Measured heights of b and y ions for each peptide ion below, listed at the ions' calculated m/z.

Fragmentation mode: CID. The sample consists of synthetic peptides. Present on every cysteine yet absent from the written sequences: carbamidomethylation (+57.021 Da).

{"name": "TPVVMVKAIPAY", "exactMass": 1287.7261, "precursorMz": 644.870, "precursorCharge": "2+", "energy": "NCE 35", "ms2": {"199.108": [0.010, "b_2+"], "253.118": [0.030, "y_2+"], "298.176": [0.070, "b_3+"], "350.171": [0.480, "y_3+"], "397.245": [0.100, "b_4+"], "463.255": [0.020, "y_4+"], "470.288": [0.040, "b_9++"], "496.286": [0.020, "y_9++"], "518.815": [0.030, "b_10++"], "528.285": [0.060, "b_5+"], "545.820": [0.020, "y_10++"], "554.333": [0.080, "b_11++"], "594.346": [0.050, "y_11++"], "627.353": [0.220, "b_6+"], "662.387": [0.070, "y_6+"], "755.448": [0.030, "b_7+"], "761.456": [0.120, "y_7+"], "826.486": [0.070, "b_8+"], "892.496": [0.270, "y_8+"], "939.570": [1.000, "b_9+"], "991.565": [0.140, "y_9+"], "1090.633": [0.040, "y_10+"], "1107.659": [0.050, "b_11+"]}}

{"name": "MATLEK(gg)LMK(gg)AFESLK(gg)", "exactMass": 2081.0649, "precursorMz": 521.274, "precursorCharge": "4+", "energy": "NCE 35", "ms2": {"187.624": [0.070, "y_2++"], "203.085": [0.140, "b_2+"], "231.140": [0.140, "y_3++"], "261.156": [0.930, "y_1+"], "295.661": [0.030, "y_4++"], "304.133": [0.050, "b_3+"], "350.857": [0.020, "y_7+++"], "369.195": [0.060, "y_5++"], "374.240": [0.300, "y_2+"], "394.538": [0.010, "y_8+++"], "394.702": [0.100, "b_6++"], "404.714": [0.050, "y_6++"], "417.217": [0.060, "b_4+"], "425.558": [0.070, "b_9+++"], "432.232": [0.050, "y_9+++"], "449.237": [0.090, "b_10+++"], "451.244": [0.100, "b_7++"], "461.272": [0.560, "y_3+"], "498.260": [0.280, "b_11+++"], "512.945": [0.800, "y_10+++"], "525.783": [0.050, "y_7++"], "541.274": [0.320, "b_12+++"], "546.259": [0.140, "b_5+"], "555.959": [0.080, "y_11+++"], "570.285": [0.320, "b_13+++"], "590.314": [0.270, "y_4+"], "591.303": [0.750, "y_8++"], "593.654": [0.150, "y_12+++"], "607.979": [0.290, "b_14+++"], "627.336": [1.000, "y_13+++"], "637.833": [0.180, "b_9++"], "647.845": [0.220, "y_9++"], "651.015": [0.920, "y_14+++"], "673.352": [0.120, "b_10++"], "737.383": [0.080, "y_5+"], "746.886": [0.140, "b_11++"], "768.914": [0.020, "y_10++"], "788.397": [0.070, "b_6+"], "808.420": [0.060, "y_6+"], "811.407": [0.320, "b_12++"], "833.435": [0.060, "y_11++"], "854.923": [0.260, "b_13++"], "901.481": [0.060, "b_7+"], "911.466": [0.030, "b_14++"], "1032.522": [0.020, "b_8+"]}}

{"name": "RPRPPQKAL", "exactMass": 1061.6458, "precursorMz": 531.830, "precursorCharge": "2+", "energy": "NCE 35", "ms2": {"254.161": [0.375, "b_2+"], "331.234": [0.125, "y_3+"], "366.717": [0.150, "b_6++"], "410.262": [0.325, "b_3+"], "430.764": [0.600, "b_7++"], "453.780": [0.175, "y_8++"], "466.283": [0.750, "b_8++"], "507.315": [0.050, "b_4+"], "653.398": [1.000, "y_6+"], "732.426": [0.075, "b_6+"], "809.499": [0.325, "y_7+"], "906.552": [0.700, "y_8+"]}}

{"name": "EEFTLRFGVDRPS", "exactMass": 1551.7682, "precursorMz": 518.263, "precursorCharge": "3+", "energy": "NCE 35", "ms2": {"203.103": [0.030, "y_2+"], "259.092": [0.040, "b_2+"], "287.153": [0.080, "y_5++"], "315.664": [0.050, "y_6++"], "359.204": [0.040, "y_3+"], "389.198": [0.170, "y_7++"], "406.161": [0.010, "b_3+"], "462.235": [0.040, "b_7++"], "467.249": [1.000, "y_8++"], "474.231": [0.570, "y_4+"], "507.209": [0.030, "b_4+"], "523.791": [0.290, "y_9++"], "540.280": [0.010, "b_9++"], "573.299": [0.230, "y_5+"], "574.315": [0.450, "y_10++"], "630.321": [0.230, "y_6+"], "647.849": [0.250, "y_11++"], "777.389": [0.140, "y_7+"]}}

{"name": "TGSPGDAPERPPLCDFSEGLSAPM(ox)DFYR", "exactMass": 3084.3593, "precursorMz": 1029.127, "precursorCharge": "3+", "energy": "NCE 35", "ms2": {"338.182": [0.012, "y_2+"], "422.687": [0.024, "y_6++"], "485.251": [0.049, "y_3+"], "515.210": [0.073, "b_6+"], "586.247": [0.061, "b_7+"], "600.278": [0.024, "y_4+"], "638.320": [0.012, "b_13++"], "694.811": [0.012, "y_12++"], "718.335": [0.037, "b_14++"], "747.313": [0.012, "y_5+"], "775.849": [0.024, "b_15++"], "812.342": [0.024, "b_9+"], "825.859": [0.037, "y_14++"], "844.366": [1.000, "y_6+"], "849.383": [0.110, "b_16++"], "892.899": [0.085, "b_17++"], "905.874": [0.037, "y_15++"], "915.403": [0.451, "y_7+"], "957.420": [0.244, "b_18++"], "968.443": [0.159, "b_10+"], "985.931": [0.183, "b_19++"], "1002.435": [0.817, "y_8+"], "1010.943": [0.012, "y_17++"], "1042.473": [0.317, "b_20++"], "1059.469": [0.329, "y_18++"], "1085.989": [0.329, "b_21++"], "1115.519": [0.110, "y_9+"], "1121.508": [0.537, "b_22++"], "1137.520": [0.122, "y_19++"], "1172.541": [0.268, "y_10+"], "1202.041": [0.024, "y_20++"], "1243.552": [0.024, "b_24++"], "1250.567": [0.719, "y_21++"], "1275.633": [0.037, "b_13+"], "1286.086": [0.512, "y_22++"], "1301.583": [0.146, "y_11+"], "1372.110": [0.024, "y_24++"], "1374.599": [0.049, "b_26++"], "1388.615": [0.098, "y_12+"], "1420.636": [0.183, "y_25++"], "1456.131": [0.061, "b_27++"], "1535.683": [0.037, "y_13+"], "1550.690": [0.012, "b_15+"], "1650.710": [0.012, "y_14+"]}}

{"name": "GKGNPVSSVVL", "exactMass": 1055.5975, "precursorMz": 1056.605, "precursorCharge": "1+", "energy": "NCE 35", "ms2": {"357.188": [0.010, "b_4+"], "553.309": [0.130, "b_6+"], "640.341": [0.100, "b_7+"], "700.424": [0.100, "y_7+"], "727.373": [0.110, "b_8+"], "826.442": [0.870, "b_9+"], "925.510": [1.000, "b_10+"]}}